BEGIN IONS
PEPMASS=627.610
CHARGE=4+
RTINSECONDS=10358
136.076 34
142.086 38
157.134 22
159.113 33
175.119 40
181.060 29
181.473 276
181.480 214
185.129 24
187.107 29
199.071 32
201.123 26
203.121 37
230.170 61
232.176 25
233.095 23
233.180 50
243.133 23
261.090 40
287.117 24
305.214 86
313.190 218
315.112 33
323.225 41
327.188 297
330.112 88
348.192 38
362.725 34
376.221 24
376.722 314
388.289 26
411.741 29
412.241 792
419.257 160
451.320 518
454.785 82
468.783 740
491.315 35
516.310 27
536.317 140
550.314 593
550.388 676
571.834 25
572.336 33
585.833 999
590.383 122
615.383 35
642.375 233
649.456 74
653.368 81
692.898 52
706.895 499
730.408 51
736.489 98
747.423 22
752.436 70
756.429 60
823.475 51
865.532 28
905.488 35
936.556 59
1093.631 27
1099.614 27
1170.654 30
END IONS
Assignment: [+304.2071]-NPHVALYALEVMESVVK[+304.2071], 99%
Calculated mass: 2506.4115 Da; Cleavages seen: 16 of 16; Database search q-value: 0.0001; Precursor neutral mass: 2506.411 Da; Order not fixed by the main ion series: none
Interpreted peaks:
immonium Y 136.076
internal AL-28 157.134
internal SV-28 159.113
internal AL 185.129
internal SV 187.107
internal ME-28 233.095
internal LE 243.133
internal ME 261.090
intact tag 305.214
b3^2 327.188
internal ALY 348.192
b4^2 376.722
b5^2 412.241
b1 419.257
y1 451.320
b6^2 468.783
b2 516.310
b7^2 550.314
y2 550.388
b8^2 585.833
b9^2 642.375
y3 649.456
b3 653.368
b10^2 706.895
y4 736.489
b11-18^2 747.423
b4 752.436
b11^2 756.429
b5 823.475
y5 865.532
b6 936.556
b7 1099.614
b8 1170.654

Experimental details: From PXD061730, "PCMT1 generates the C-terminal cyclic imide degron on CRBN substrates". Species in the dataset: Homo sapiens and Mus musculus. Sample conditions: run type: fraction series; material: hippocampus; tmt channels: wild type and Crbn knockout mice (4 each); fraction: 7. The sample was digested using trypsin. The measurements used Orbitrap Eclipse as the mass spectrometer and HCD for fragmentation.